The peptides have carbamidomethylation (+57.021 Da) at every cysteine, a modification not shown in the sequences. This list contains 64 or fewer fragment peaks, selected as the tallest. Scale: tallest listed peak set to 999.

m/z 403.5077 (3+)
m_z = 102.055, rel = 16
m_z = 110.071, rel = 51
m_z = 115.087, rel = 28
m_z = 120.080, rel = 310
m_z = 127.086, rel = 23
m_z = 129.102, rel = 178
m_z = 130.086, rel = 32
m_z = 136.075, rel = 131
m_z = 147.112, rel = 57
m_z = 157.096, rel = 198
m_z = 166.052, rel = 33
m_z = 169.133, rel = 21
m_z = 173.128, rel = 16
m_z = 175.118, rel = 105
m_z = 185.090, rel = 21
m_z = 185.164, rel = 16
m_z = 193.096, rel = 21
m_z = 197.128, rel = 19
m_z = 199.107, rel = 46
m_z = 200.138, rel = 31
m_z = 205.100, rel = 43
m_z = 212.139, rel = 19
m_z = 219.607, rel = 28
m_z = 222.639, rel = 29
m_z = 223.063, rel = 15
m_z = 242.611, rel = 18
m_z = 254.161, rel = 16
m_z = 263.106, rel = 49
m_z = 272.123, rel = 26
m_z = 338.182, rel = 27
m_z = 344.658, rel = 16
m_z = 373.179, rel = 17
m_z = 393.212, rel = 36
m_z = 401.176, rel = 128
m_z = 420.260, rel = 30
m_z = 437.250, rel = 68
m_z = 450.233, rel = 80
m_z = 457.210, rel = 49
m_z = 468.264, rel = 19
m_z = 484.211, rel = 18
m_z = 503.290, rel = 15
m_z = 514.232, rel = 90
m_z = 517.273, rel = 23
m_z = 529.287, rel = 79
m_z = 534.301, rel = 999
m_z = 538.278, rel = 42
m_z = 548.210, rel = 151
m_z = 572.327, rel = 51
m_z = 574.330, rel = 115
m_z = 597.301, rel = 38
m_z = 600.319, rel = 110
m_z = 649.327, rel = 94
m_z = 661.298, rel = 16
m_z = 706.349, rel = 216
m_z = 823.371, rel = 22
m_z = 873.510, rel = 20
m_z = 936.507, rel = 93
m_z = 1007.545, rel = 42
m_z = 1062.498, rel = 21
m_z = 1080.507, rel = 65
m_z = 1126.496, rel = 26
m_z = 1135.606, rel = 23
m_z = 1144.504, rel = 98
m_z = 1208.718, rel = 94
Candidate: DREM[+15.9949]FGYM[+15.9949]K, 99%
Modified residues: oxidation on M4 and oxidation on M8
Elemental formula: C51H77N13O17S2
Precursor mass error: +0.9 ppm
Share of listed intensity explained: 29%
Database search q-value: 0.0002
Neutral mass: 1207.501 Da
Order not fixed by the main ion series: D1-E3, Y7-M8
Ions assigned: 102.055 -> imm(E); 120.080 -> imm(F); 129.102 -> y1-H2O; 130.086 -> y1-NH3; 136.075 -> imm(Y); 147.112 -> y1; 373.179 -> a3; 393.212 -> y3-CH4SO; 401.176 -> b3; 450.233 -> y4-CH4SO; 457.210 -> y3; 484.211 -> b4-CH4SO; 514.232 -> y4; 548.210 -> b4; 597.301 -> y5-CH4SO; 661.298 -> y5

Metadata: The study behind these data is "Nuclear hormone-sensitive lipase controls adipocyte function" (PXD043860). organism=Homo sapiens. Digestion protease: trypsin. MS used: Q Exactive. Fragments with a clear isotope pattern were recalculated as singly charged ions.